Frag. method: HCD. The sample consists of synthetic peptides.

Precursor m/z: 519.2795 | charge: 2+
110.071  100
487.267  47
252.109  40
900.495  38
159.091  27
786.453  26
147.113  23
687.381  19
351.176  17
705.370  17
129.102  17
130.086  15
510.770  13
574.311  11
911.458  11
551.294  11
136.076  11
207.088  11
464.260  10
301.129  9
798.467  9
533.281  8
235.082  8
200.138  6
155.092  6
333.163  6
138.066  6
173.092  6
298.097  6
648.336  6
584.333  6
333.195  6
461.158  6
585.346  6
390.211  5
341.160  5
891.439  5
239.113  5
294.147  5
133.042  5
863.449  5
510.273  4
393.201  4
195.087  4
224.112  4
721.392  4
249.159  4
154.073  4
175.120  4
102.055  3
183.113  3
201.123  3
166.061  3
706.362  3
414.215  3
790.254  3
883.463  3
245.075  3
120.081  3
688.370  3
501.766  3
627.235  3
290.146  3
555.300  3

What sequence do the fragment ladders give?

Precursor m/z = 519.2795, charge = 2+, neutral mass = 1036.544 Da.

Start at 19.018 (water plus a proton) and follow the y series from the C-terminus:
y1 147.113: +128.095 = K
y2 333.195: +186.082 = W
y3 390.211: +57.016 = G
y4 487.267: +97.056 = P
y6 687.381: +200.114 = a gap that fits L/I + S, or T + V (order open)
y7 786.453: +99.072 = V
y8 900.495: +114.042 = N
Between the last y ion and the whole peptide (MH+): 137.06 = H

b series (read from the N-terminus; start 1.007, a proton):
b2 252.109: +251.102 = a gap that fits H + N (order open)
b3 351.176: +99.067 = V
b4 464.260: +113.084 = L/I
b5 551.294: +87.034 = S
b6 648.336: +97.042 = P
b7 705.370: +57.034 = G
b8 891.439: +186.069 = W
What is left from the last b ion to MH+ less water: 128.10 = K

The peptide assignment is HNVLSPGWK, for which the calculated mass is 1036.545 Da. The ladders do not distinguish L from I.

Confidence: secure
Annotation: {"110.071": "imm. H", "487.267": "y4", "252.109": "b2", "900.495": "y8", "159.091": "imm. W", "786.453": "y7", "147.113": "y1", "687.381": "y6", "351.176": "b3", "705.370": "b7", "129.102": "y1-H2O", "130.086": "y1-NH3", "510.770": "precursor-NH3^2", "551.294": "b5", "464.260": "b4", "533.281": "b5-H2O", "235.082": "b2-NH3", "333.163": "b3-H2O", "648.336": "b6", "333.195": "y2", "390.211": "y3", "341.160": "internal PGW", "891.439": "b8", "863.449": "a8", "510.273": "precursor-H2O^2", "224.112": "a2", "183.113": "internal LS-H2O", "201.123": "internal LS", "883.463": "y8-NH3"}